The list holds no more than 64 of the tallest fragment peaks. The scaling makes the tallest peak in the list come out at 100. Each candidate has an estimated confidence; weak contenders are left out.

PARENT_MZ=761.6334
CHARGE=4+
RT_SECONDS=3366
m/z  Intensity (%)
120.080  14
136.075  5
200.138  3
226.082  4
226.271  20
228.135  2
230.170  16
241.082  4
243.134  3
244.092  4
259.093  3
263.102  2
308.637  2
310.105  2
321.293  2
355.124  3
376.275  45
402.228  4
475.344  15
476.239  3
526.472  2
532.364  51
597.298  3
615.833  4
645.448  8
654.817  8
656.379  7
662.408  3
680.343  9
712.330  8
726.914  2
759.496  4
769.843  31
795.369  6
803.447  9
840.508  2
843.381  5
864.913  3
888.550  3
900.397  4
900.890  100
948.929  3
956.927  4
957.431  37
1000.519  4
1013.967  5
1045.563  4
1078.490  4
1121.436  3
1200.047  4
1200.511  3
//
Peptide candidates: {"[TMT6plex]-TSFDDRLEDDDFDLIEENLGVK[TMT6plex]": 0.99}
Calculated mass: 3042.5075 Da | Error: -1.0 ppm | Intensity explained: 80% | Backbone bonds with an ion: 17 of 21 | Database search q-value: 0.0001 | Species: Homo sapiens | Precursor neutral mass: 3042.504 Da | Order not fixed by the main ion series: T1-D4, L7-E8
Peak labels: 376.275 (y1), 475.344 (y2), 532.364 (y3), 645.448 (y4), 759.496 (y5), 680.343 (b4), 795.369 (b5), 476.239 (b6++), 597.298 (b8++), 654.817 (b9++), 712.330 (b10++), 769.843 (b11++), 843.381 (b12++), 900.890 (b13++), 957.431 (b14++), 1013.967 (b15++), 1078.490 (b16++), 1200.047 (b18++), 200.138 (NL-CO internal), 226.082 (EN-H2O internal), 228.135 (NL internal), 241.082 (EE-H2O internal), 243.134 (LE internal), 244.092 (EN internal), 259.093 (EE internal), 263.102 (FD internal), 120.080 (imm F), 230.170 (whole tag)

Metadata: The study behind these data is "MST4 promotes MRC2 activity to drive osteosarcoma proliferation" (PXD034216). The sample is from Homo sapiens. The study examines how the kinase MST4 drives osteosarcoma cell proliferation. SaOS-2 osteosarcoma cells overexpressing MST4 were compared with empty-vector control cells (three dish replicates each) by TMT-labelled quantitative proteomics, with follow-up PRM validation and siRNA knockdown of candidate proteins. Digest: trypsin. Fragmentation was carried out by HCD, with Orbitrap Fusion as the instrument.